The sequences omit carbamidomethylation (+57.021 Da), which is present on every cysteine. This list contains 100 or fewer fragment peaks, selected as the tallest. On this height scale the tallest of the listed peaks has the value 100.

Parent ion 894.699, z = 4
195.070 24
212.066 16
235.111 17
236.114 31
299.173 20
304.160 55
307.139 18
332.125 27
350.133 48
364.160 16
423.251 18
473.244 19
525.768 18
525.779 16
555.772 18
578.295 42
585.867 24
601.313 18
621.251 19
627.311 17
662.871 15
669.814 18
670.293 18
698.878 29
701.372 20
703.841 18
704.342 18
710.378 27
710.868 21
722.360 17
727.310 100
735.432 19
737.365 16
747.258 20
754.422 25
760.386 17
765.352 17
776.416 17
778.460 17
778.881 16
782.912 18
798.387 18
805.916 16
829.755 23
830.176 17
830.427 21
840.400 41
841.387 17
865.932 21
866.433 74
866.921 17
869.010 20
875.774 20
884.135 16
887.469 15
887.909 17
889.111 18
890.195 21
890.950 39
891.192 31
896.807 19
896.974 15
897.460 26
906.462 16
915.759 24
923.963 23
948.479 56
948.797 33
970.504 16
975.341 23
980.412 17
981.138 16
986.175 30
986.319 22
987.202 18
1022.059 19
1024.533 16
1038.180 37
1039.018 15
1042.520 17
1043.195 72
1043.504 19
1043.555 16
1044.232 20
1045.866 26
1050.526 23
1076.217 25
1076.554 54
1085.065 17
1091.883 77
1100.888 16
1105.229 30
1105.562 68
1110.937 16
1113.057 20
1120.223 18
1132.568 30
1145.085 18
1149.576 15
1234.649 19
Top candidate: DFSVGDIMLIKDHLNFPNLAGNNPLIGHNDER (90%)
Monoisotopic mass: 3574.7627 Da | Bonds covered: 13 of 31 | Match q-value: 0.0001 | Measured neutral mass: 3574.767 Da
Ions assigned:
| m/z | ion |
|---|---|
| 235.111 | a2 |
| 299.173 | internal-NLA |
| 304.160 | y2 |
| 332.125 | b3-H2O |
| 350.133 | b3 |
| 364.160 | y6²⁺ |
| 473.244 | internal-DIML |
| 525.768 | y9²⁺ |
| 601.313 | b11-H2O²⁺ |
| 621.251 | b6 |
| 670.293 | y5 |
| 703.841 | y13²⁺ |
| 704.342 | y13²⁺ 13C |
| 727.310 | y6 |
| 760.386 | y14²⁺ |
| 840.400 | y7 |
| 865.932 | y16²⁺ |
| 890.195 | precursor-H2O⁴⁺ |
| 1043.195 | y28³⁺ |
| 1050.526 | y9 |
| 1076.217 | y29³⁺ |
| 1076.554 | b19-H2O²⁺ |
| 1105.229 | y30³⁺ |
| 1105.562 | y30³⁺ 13C |
| 1113.057 | y20-NH3²⁺ |
| 1149.576 | b21²⁺ |

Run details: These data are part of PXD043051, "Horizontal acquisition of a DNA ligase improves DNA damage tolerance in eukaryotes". Sample origin: Adineta vaga. The sample: material: whole animal soluble protein extract. Proteolysis was carried out with trypsin. Mass spectrometer: timsTOF Pro.